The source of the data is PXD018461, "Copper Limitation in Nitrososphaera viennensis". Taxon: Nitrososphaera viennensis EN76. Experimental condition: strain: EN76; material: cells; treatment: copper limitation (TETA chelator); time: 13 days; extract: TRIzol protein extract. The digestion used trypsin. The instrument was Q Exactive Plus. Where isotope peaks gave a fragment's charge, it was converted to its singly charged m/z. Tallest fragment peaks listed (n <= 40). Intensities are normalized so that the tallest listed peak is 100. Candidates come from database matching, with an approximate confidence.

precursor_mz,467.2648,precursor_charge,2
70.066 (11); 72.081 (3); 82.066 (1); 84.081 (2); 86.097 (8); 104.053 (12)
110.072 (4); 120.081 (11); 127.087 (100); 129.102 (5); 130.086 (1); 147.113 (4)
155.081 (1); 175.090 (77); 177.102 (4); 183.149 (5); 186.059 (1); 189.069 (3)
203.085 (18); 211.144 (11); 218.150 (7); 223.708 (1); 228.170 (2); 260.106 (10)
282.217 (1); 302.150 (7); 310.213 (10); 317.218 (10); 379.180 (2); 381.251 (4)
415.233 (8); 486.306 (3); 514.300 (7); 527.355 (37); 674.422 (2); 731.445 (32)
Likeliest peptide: AMGFPLVAK
Conf.: 99%
Modified residues: none
Elemental formula: C44H72N10O10S
Theoretical neutral mass: 932.5154 Da
Intensity explained: 70%
Backbone bonds with an ion: 6 of 8
Protein: CoA-binding protein (NVIE_003120, A0A060HMT2)
Protein positions: 55-63
Residues whose order the peaks leave open: A1-M2, P5-L6
Peak annotations:
70.066  immonium P
72.081  immonium V
84.081  immonium K-NH3
86.097  immonium L/I
104.053  immonium M
120.081  immonium F
129.102  y1-H2O
130.086  y1-NH3
147.113  y1
175.090  a2
183.149  internal PL-CO
189.069  internal MG
203.085  b2
211.144  internal PL
218.150  y2
260.106  b3
302.150  internal GFP
310.213  internal PLV
317.218  y3
381.251  internal PLVA
415.233  internal GFPL
527.355  y5
674.422  y6
731.445  y7